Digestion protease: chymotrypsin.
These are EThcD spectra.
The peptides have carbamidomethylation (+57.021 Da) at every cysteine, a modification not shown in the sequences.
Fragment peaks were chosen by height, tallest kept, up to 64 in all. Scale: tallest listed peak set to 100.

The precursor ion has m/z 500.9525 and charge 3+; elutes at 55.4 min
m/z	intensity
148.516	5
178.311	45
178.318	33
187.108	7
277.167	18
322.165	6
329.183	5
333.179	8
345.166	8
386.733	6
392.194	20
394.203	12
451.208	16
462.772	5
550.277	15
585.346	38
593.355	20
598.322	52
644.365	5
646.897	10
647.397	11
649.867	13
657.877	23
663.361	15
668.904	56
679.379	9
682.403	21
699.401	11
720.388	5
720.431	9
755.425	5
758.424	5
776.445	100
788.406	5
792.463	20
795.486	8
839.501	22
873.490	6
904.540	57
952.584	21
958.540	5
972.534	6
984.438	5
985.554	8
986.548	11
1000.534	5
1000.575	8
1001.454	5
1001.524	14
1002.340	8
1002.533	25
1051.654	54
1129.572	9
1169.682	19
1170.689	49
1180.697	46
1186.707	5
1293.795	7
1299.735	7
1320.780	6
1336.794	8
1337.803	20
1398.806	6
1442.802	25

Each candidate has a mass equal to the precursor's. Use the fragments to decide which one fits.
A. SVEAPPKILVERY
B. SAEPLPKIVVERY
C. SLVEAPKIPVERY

A.

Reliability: firm
Peak annotations: b2 (187.108), z2 (322.165), c3 (333.179), z3 (451.208), z4 (550.277), z10^2 (585.346), y10^2 (593.355), c6 (598.322), z11^2 (649.867), y11^2 (657.877), z5 (663.361), c12^2 (668.904), y5 (679.379), z12^2 (699.401), z6 (776.445), y6 (792.463), c8 (839.501), z7 (904.540), c9 (952.584), c10 (1051.654), z10 (1169.682), z10+H (1170.689), c11 (1180.697), z11+H (1299.735), c12 (1336.794), z12+H (1398.806)